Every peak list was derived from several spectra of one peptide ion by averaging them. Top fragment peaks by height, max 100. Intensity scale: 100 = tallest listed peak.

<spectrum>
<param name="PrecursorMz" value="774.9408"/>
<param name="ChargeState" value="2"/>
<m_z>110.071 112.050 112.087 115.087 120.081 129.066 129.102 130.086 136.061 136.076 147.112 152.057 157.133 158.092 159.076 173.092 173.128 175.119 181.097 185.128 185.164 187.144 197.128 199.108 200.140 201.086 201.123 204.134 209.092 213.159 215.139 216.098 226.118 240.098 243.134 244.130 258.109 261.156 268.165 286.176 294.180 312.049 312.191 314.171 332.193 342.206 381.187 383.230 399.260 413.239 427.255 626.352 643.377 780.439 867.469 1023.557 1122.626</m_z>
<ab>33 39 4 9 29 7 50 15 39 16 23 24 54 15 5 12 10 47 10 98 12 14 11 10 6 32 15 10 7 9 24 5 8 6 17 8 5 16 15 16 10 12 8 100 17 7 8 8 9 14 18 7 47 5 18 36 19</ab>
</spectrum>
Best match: IAELVGVSHPTIANK, almost certain
Modified residues: none
Molecular formula: C69H117N19O21
Theoretical neutral mass: 1547.8671 Da
Residues the ladder does not order: I1-A2, G6-V7, P10-I12
Marked peaks: 110.071 = immonium H, 129.102 = y1-H2O, 130.086 = y1-NH3, 147.112 = y1, 157.133 = a2, 173.092 = AE-CO internal, 181.097 = PT-H2O internal, 185.128 = b2, 185.164 = LV-CO internal, 187.144 = TI-CO internal, 197.128 = TI-H2O internal, 199.108 = PT internal, 201.086 = AE internal, 213.159 = LV internal, 215.139 = TI internal, 243.134 = EL internal, 244.130 = y2-NH3, 261.156 = y2, 286.176 = a3, 294.180 = PTI-H2O internal, 312.191 = PTI internal, 314.171 = b3, 332.193 = y3, 342.206 = ELV internal, 381.187 = GVSH internal, 383.230 = PTIA internal, 399.260 = a4, 413.239 = AELV internal, 427.255 = b4, 626.352 = y6-NH3, 643.377 = y6, 780.439 = y7, 867.469 = y8, 1023.557 = y10, 1122.626 = y11

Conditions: Sample species: Escherichia coli. Fragment ions were generated by HCD.